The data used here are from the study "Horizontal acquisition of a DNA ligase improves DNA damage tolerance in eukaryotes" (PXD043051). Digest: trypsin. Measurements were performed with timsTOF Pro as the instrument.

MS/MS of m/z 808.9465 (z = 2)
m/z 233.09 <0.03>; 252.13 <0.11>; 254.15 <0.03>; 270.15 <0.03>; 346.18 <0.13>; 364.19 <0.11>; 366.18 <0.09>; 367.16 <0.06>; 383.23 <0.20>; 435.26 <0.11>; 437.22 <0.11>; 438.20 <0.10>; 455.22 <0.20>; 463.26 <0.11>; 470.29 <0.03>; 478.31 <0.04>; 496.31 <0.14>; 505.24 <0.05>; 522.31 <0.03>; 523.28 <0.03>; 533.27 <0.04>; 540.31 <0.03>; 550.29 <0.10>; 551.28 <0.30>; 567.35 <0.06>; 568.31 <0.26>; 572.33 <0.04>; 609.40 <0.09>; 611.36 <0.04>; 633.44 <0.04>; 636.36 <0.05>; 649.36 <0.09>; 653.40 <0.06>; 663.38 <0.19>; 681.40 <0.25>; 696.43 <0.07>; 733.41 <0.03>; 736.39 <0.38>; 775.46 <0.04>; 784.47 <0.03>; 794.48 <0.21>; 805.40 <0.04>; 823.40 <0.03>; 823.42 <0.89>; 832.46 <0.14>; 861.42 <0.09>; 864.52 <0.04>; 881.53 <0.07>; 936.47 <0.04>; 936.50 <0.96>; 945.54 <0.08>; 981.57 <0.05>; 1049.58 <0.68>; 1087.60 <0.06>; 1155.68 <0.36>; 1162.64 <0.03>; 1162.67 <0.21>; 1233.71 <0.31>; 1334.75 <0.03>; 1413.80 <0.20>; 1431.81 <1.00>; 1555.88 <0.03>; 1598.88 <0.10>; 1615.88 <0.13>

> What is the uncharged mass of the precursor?
First m/z − 1.00728, then × 2: 1615.878 Da.

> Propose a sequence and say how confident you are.
ANPTALLLSSVMMLR
Probability correct: 99%

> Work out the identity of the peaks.
internal PTA-H2O 252.13
internal PTA 270.15
b(4)-H2O 366.18
b(4)-NH3 367.16
internal PTAL 383.23
b(5)-H2O 437.22
b(5)-NH3 438.20
b(5) 455.22
internal PTALL 496.31
a(6) 540.31
y(4) 550.29
b(6)-NH3 551.28
b(6) 568.31
internal PTALLL 609.40
y(5) 649.36
a(7) 653.40
b(7)-H2O 663.38
b(7) 681.40
y(6) 736.39
b(8) 794.48
y(7)-H2O 805.40
y(7) 823.42
y(8) 936.50
y(9) 1049.58
y(10) 1162.67
y(11) 1233.71
y(12) 1334.75
y(13)-H2O 1413.80
y(13) 1431.81
Probably mixed in: YSLVPLLPLVAMSSK, charge 2, m/z 809.47; its peaks: b(3) 364.19, b(4) 463.26, y(8) 832.46, y(9) 945.54, y(11) 1155.68